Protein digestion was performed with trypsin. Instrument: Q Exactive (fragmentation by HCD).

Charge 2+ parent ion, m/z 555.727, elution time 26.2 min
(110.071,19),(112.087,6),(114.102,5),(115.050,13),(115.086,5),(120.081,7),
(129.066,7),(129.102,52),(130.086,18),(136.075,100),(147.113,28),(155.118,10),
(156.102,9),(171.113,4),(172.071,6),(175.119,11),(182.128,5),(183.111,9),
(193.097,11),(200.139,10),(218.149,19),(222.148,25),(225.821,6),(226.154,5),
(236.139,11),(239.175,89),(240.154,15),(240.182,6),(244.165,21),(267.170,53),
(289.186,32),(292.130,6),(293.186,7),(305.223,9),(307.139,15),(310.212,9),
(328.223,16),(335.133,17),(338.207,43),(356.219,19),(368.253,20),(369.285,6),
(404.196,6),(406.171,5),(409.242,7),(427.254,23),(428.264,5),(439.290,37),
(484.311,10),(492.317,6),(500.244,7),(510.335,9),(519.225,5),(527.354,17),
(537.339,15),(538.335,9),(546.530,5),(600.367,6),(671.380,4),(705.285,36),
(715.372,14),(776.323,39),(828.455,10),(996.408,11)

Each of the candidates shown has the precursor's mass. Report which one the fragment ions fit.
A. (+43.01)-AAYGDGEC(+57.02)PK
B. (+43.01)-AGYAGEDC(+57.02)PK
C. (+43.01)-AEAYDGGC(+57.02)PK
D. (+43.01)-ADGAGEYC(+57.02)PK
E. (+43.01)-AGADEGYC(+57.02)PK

Candidate B. A count of matched b and y ions gives 7 for A, 11 for B, 5 for C, 5 for D and 6 for E.

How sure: high
Peak annotations: y(1)+ (147.113), y(2)+ (244.165), y(3)+ (404.196), y(4)+ (519.225), y(6)+ (705.285), y(7)+ (776.323), y(9)+ (996.408), b(1)+ (115.050), b(2)+ (172.071), b(3)+ (335.133), b(4)+ (406.171), y(1)-H2O+ (129.102), y(1)-NH3+ (130.086), y(2)-H2O+ (226.154), a(3)+ (307.139), internal GYA (292.130), imm Y (136.075)